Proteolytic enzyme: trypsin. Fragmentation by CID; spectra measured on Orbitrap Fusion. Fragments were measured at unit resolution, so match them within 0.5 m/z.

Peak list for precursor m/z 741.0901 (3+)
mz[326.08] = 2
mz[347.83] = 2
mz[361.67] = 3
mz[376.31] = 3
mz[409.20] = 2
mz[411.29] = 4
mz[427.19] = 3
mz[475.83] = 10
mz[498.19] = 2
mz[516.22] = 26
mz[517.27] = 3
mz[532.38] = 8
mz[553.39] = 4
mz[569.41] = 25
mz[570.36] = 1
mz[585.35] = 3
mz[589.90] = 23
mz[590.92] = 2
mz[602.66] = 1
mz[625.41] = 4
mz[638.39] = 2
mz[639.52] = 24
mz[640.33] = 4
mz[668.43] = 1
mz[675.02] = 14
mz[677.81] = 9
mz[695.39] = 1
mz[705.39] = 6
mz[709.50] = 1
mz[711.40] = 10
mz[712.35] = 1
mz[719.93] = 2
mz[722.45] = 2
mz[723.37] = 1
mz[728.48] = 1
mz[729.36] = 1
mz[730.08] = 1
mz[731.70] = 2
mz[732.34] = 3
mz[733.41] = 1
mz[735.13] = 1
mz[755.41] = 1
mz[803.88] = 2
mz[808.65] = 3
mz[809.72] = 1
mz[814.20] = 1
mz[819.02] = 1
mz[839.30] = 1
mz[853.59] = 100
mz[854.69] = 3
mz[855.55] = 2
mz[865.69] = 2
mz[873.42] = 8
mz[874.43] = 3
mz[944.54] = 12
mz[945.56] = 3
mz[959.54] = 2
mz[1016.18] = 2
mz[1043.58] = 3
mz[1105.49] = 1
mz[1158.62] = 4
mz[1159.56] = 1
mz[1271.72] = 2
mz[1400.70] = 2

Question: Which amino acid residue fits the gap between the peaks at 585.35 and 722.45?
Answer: Spacing 137.10 -> histidine (H), residue mass 137.06.

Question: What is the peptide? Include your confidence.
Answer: (+229.16)-QQVHVELDVAK(+229.16)PDLTA
Conf.: 0.99
Other possibilities: -

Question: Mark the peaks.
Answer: 361.67 is b4 2+; 411.29 is b5 2+; 475.83 is b6 2+; 498.19 is y5-H2O; 516.22 is y5; 517.27 is y5 13C; 532.38 is b7 2+; 569.41 is b11 3+; 585.35 is b3; 589.90 is b8 2+; 639.52 is b9 2+; 675.02 is b10 2+; 677.81 is b14 3+; 705.39 is b4-NH3; 711.40 is b15 3+; 722.45 is b4; 853.59 is b11 2+; 873.42 is y6; 874.43 is y6 13C; 944.54 is y7; 945.56 is y7 13C; 1043.58 is y8; 1158.62 is y9; 1159.56 is y9 13C; 1271.72 is y10; 1400.70 is y11

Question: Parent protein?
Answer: Glial fibrillary acidic protein (GFAP, P14136), residues 218 to 233.

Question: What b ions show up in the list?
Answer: b3, b4, b5, b6, b7, b8, b9, b10, b11, b14 and b15.

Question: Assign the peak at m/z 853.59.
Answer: m/z: 853.59 | Ion: b11 2+ | Description: the first 11 residues (QQVHVELDVAK), charge 2+

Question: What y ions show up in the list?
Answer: y5, y6, y7, y8, y9, y10 and y11.